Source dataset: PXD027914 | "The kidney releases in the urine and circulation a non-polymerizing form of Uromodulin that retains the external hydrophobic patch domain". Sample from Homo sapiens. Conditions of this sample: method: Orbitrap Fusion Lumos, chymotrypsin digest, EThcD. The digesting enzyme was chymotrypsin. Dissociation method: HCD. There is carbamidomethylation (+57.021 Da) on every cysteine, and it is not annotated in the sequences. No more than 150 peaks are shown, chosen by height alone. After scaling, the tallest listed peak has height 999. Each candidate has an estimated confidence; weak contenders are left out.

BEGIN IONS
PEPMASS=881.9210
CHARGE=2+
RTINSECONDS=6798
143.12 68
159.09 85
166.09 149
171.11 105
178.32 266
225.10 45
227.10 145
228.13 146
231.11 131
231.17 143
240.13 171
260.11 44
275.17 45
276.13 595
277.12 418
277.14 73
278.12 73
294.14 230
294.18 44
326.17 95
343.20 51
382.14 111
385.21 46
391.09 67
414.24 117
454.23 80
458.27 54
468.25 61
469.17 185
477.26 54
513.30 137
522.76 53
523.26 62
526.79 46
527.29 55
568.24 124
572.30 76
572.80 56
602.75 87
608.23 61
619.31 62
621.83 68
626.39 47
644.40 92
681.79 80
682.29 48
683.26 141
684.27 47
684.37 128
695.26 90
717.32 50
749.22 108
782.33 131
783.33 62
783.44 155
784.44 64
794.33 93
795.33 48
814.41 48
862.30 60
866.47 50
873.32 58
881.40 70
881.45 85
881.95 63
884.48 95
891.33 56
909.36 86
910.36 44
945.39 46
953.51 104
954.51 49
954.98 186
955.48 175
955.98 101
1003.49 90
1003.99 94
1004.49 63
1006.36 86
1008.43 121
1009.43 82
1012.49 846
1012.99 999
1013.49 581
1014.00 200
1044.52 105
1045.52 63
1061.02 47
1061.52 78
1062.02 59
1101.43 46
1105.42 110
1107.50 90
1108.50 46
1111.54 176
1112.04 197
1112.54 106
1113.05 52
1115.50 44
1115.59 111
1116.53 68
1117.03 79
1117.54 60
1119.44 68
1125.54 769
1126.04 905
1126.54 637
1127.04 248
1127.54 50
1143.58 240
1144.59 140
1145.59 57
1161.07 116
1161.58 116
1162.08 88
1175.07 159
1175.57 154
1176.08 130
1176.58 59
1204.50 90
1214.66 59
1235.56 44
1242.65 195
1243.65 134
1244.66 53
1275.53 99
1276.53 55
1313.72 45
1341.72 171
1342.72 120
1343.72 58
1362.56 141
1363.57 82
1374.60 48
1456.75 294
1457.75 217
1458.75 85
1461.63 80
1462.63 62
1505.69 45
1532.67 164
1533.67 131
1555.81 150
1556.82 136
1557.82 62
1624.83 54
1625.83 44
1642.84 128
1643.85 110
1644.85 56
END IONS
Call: GTVCDDGWDIKDVAVL (90%)
Mass error: +1.8 ppm | Intensity explained: 9% | Bond coverage: 7 of 15 | Neutral mass: 1761.827 Da | Order taken from the database: G1-V3, C4-W8, K11-D12, V15-L16
Explained peaks: y2+ (231.17), y6+ (644.40), y13+ (1505.69), b8+ (891.33), b9+ (1006.36), b10+ (1119.44), b12+ (1362.56), b12++ (681.79), b13+ (1461.63), b14+ (1532.67), y6-H2O+ (626.39), b3-H2O+ (240.13), b8-H2O+ (873.32), b10-H2O+ (1101.43), immonium W (159.09), b12++ M+1 (682.29), b12+ M+1 (1363.57), b13+ M+1 (1462.63), b14+ M+1 (1533.67)